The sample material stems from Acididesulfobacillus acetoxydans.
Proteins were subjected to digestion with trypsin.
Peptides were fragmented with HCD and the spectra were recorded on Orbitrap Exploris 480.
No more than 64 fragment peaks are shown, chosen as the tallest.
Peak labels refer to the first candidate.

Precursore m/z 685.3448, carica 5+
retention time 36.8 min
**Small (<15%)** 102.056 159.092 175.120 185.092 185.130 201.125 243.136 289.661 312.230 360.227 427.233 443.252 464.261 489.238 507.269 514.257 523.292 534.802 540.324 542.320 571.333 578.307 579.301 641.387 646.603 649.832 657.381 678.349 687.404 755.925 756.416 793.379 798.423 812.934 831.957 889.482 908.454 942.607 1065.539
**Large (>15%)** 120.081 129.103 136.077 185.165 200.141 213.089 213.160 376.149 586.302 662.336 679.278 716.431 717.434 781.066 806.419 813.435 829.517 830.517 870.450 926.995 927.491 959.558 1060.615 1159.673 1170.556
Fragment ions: 102.056: Imm-E | 120.081: Imm-F | 136.077: Imm-Y | 175.120: y1 | 289.661: b5++ | 507.269: b4 | 534.802: y8++ | 578.307: b5 | 781.066: y20+++ | 806.419: b7 | 812.934: y14++ | 813.435: y14++ M+1 | 870.450: y15++ | 926.995: y16++ | 927.491: y16++ M+1
Candidate peptides:
1. HIQQALDFEPDYIIDDGGDLVTTIHRERR, 90%
PTMs: none; Molecular formula: C149H232N44O49; Theoretical neutral mass: 3421.7015 Da; Matched intensity: 22%; Protein match: Adenosylhomocysteinase (ahcY, A0A8S0W2Z2); Organism: Acididesulfobacillus acetoxydans; Neutral mass: 3421.688 Da; Order taken from the database: H1-Q4, L6-D7, F8-E9, P10-I13, D16-V21, T22-R28
Probably co-isolated: LGANAILGVSLAAAK (2+, m/z 684.92): 360.227: y4 | 427.233: b5 | 716.431: y8 | 829.517: y9 | 942.607: y10